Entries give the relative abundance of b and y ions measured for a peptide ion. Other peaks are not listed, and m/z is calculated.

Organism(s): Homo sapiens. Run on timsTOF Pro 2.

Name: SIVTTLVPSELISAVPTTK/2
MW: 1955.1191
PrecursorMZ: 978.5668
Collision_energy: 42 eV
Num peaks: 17
349.208 773 y3
401.239 452 b4
446.261 880 y4
502.287 999 b5
545.329 666 y5
615.371 797 b6
616.366 440 y6
703.398 844 y7
714.440 619 b7
816.483 523 y8
898.524 928 b9
929.567 606 y9
1140.651 321 b11
1242.694 797 y12
1340.767 416 b13
1341.762 333 y13
1656.942 143 y16

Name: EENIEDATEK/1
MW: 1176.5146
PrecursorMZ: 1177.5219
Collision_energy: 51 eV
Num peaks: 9
448.240 516 y4
486.219 795 b4
563.267 569 y5
692.310 655 y6
730.289 601 b6
801.326 451 b7
902.374 999 b8
919.437 601 y8
1031.416 516 b9

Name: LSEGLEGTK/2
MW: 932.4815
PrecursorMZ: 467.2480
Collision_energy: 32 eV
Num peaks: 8
248.160 999 y2
305.182 590 y3
434.225 619 y4
500.271 771 b5
547.309 638 y5
604.330 419 y6
733.373 609 y7
820.405 685 y8

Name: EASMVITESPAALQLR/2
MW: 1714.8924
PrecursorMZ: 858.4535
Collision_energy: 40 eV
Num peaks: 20
288.119 702 b3
288.203 603 y2
416.262 157 y3
419.159 735 b4
518.228 908 b5
529.346 297 y4
600.383 669 y5
631.312 759 b6
671.420 330 y6
732.360 297 b7
768.473 991 y7
855.505 371 y8
861.402 91 b8
948.434 347 b9
984.547 999 y9
1085.595 528 y10
1187.561 182 b12
1198.679 578 y11
1297.747 264 y12
1428.788 173 y13

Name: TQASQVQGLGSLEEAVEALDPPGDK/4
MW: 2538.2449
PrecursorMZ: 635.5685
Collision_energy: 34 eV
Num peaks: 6
388.183 999 b4
416.214 892 y4
513.267 475 y5
941.457 446 y9
1057.527 495 b11
1111.563 398 y11

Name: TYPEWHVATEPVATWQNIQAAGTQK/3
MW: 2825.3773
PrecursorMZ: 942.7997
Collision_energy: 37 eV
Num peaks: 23
376.219 826 y3
433.241 372 y4
504.278 536 y5
529.783 572 y10++
575.315 91 y6
622.823 91 y11++
673.347 636 y12++
703.373 354 y7
705.838 917 b12++
708.865 272 y13++
741.357 454 b13++
814.352 281 b6
816.457 627 y8
871.447 726 y16++
930.500 236 y9
984.457 164 b8
1005.971 999 b17++
1058.559 608 y10
1062.513 354 b18++
1085.505 463 b9
1281.640 545 y23++
1345.686 182 y12
1410.669 681 b12

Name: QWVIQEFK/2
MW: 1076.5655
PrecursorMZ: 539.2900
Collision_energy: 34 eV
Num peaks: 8
294.181 999 y2
414.214 599 b3
423.224 719 y3
551.282 946 y4
664.366 133 y5
763.435 373 y6
931.467 173 b7
949.514 679 y7

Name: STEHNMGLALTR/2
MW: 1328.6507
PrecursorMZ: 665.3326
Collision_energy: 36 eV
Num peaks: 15
455.188 513 b4
460.288 971 y4
569.231 319 b5
573.372 250 y5
630.393 361 y6
700.272 513 b6
757.293 958 b7
761.434 638 y7
870.377 513 b8
875.477 555 y8
941.415 833 b9
1012.536 652 y9
1054.499 319 b10
1141.578 999 y10
1155.546 736 b11